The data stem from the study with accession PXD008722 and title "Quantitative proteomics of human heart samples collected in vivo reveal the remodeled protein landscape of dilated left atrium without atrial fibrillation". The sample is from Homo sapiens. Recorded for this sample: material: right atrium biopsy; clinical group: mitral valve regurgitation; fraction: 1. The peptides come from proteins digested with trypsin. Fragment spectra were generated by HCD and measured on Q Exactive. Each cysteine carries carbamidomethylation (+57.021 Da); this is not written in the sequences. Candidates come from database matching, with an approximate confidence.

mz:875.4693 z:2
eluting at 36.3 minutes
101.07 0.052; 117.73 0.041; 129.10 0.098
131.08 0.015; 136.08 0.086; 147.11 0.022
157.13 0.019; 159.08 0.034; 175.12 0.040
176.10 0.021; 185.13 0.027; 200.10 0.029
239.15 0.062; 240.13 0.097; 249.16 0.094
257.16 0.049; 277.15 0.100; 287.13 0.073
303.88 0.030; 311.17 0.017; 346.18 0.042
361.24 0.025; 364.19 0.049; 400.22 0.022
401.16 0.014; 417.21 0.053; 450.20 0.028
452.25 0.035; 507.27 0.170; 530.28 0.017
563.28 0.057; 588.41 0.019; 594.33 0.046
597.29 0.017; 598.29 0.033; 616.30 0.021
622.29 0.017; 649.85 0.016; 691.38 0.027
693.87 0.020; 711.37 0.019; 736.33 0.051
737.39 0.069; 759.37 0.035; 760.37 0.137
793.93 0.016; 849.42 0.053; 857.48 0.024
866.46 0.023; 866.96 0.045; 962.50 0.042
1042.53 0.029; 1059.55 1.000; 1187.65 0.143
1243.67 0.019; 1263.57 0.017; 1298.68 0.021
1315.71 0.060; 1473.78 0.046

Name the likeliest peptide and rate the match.
YLSAQKPLLNDGQFR
Estimated probability: 0.99
Lower-ranked matches: none

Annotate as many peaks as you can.
1059.55,y9
507.27,y4
1187.65,y10
277.15,b2
249.16,a2
136.08,imm Y
287.13,int. SAQ
737.39,y13^2
1315.71,y11
563.28,b5
417.21,b4-H2O
849.42,y7
101.07,imm Q
736.33,y6
364.19,b3
257.16,int. QK
1473.78,y13
594.33,y10^2
866.96,prec-NH3^2
962.50,y8
346.18,b3-H2O
175.12,y1
159.08,int. SA
200.10,int. AQ
1042.53,y9-NH3
691.38,b6
866.46,prec-H2O^2
400.22,int. LSAQ
1298.68,y11-NH3
693.87,y12^2
1243.67,b11
622.29,y5
530.28,y9^2
793.93,y14^2
649.85,y11-NH3^2
131.08,int. SA-CO

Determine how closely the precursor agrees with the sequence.
theoretical_mz=875.4678; error=+1.8 ppm.

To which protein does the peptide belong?
Carnitine O-palmitoyltransferase 2, mitochondrial (CPT2, P23786), residues 64 to 78.

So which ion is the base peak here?
The identity of the m/z 1059.55 peak is y9: the last 9 residues (PLLNDGQFR), charge 1+.